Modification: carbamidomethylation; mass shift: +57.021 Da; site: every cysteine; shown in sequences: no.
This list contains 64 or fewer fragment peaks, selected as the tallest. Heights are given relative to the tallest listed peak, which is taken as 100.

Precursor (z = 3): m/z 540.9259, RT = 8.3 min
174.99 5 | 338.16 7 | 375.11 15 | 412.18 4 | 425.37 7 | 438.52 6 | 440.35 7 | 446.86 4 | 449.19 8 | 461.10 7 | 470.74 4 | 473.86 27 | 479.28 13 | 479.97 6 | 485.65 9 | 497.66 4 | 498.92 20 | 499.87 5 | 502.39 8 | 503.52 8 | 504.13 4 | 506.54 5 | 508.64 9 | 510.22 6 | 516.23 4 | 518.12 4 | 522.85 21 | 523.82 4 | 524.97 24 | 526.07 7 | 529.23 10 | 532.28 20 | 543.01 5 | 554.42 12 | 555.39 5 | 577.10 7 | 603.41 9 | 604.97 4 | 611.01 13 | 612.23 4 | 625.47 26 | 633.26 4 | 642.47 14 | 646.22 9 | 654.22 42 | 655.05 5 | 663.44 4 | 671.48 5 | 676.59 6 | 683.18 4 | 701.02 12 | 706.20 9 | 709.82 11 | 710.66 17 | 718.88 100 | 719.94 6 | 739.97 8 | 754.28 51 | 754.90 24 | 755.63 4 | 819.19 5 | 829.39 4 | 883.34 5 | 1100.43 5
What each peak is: 498.92: y8++ or b9++, 503.52: y13+++, 554.42: y4, 555.39: y4 13C, 611.01: y10++, 625.47: y5 or b6, 642.47: b12++, 654.22: y11++, 718.88: y12++, 754.28: y6
Sequence: LAESSHNKEASEYR - high, 99%
Modifications: none
Theoretical neutral mass: 1619.7540 Da
Mass error: +1.2 ppm
Cleavages seen: 7 of 13
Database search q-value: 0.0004
Observed mass: 1619.756 Da
Stretches of unproven order: S5-K8, E9-A10, S11-E12, Y13-R14

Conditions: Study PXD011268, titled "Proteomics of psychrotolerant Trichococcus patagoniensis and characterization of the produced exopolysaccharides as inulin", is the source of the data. Organism(s): Trichococcus patagoniensis. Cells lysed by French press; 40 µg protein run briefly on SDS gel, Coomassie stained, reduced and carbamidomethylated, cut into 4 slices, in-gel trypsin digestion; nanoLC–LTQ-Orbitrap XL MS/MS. Sample details: strain: DSM 18806T; material: cells; treatment: growth at 30 °C; extract: French press lysate, in-gel tryptic digest; fraction: gel slice c. Proteins were cut into peptides with trypsin. The data were collected using CID fragmentation. Fragment m/z values are accurate only to about 0.5.